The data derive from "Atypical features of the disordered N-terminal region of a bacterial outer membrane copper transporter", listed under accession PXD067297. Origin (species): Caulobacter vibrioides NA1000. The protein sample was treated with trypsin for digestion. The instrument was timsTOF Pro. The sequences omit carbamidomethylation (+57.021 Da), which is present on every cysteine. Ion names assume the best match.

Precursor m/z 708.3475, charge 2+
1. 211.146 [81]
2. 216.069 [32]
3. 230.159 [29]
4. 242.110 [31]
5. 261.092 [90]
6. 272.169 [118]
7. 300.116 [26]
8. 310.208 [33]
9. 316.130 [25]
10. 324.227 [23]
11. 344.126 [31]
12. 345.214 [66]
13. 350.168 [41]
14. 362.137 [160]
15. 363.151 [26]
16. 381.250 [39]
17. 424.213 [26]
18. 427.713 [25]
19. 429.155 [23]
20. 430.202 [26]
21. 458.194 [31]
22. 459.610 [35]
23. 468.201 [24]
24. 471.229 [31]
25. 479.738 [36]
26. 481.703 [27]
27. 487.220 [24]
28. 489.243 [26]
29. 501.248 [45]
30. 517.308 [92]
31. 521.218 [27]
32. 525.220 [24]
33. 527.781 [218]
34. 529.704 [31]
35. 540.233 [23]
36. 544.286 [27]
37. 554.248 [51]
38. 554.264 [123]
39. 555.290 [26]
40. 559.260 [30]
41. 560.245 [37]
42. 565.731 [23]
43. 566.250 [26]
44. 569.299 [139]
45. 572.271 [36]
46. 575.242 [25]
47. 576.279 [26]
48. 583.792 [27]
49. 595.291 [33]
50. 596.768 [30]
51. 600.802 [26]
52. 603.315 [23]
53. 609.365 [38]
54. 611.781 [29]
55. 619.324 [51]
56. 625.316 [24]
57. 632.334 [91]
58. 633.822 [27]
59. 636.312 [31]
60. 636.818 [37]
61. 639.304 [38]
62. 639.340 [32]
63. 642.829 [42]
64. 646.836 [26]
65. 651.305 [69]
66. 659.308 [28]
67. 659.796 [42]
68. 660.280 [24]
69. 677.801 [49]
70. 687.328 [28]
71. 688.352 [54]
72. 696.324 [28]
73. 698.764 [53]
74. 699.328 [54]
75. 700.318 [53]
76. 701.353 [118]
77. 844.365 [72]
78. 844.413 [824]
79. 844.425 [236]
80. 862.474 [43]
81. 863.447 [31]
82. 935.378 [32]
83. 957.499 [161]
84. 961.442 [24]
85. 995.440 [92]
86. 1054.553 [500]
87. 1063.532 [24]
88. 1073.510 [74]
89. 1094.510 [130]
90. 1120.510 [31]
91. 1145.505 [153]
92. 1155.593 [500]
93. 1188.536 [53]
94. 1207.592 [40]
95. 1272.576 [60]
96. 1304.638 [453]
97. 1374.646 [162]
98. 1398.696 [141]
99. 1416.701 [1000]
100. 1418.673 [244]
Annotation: y8 at 844.413 | y10 at 1054.553 | y11 at 1155.593 | y10 2+ at 527.781 | y9 at 957.499 | b3 at 362.137 | y11-H2O 2+ at 569.299 | b5-H2O at 554.264 | y5 at 517.308 | y6 at 632.334 | b2 at 261.092 | y12 2+ at 642.829 | b5 at 572.271 | b3-H2O at 344.126 | y12-H2O 2+ at 633.822
Proposed sequence: METPLPDDSALAR
How sure: confident, 99%
PTMs: none | Mass error: +3.0 ppm | Explained intensity: 36% | Cleavages seen: 7 of 12 | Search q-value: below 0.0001 | Species: Caulobacter vibrioides | Precursor neutral mass: 1414.680 Da | Residues whose order the peaks leave open: P6-D7, S9-R13